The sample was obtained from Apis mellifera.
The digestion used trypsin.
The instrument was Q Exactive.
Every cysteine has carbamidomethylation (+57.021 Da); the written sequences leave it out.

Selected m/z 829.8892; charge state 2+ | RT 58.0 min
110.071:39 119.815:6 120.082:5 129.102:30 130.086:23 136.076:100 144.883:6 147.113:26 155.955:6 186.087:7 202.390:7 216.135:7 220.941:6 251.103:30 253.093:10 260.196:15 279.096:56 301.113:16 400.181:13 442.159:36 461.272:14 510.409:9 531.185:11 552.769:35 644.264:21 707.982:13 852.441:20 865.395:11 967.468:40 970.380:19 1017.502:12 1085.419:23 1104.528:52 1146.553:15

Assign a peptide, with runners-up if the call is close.
YDYLHDYDISNLK (99%)

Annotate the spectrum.
Y immonium at 136.076; b2 at 279.096; y9 at 1104.528; y8 at 967.468; H immonium at 110.071; b3 at 442.159; y9++ at 552.769; y1-H2O at 129.102; a2 at 251.103; y1 at 147.113; y1-NH3 at 130.086; b8 at 1085.419; y7 at 852.441; b7 at 970.380; y2 at 260.196; y4 at 461.272; int HDYD at 531.185; int HD at 253.093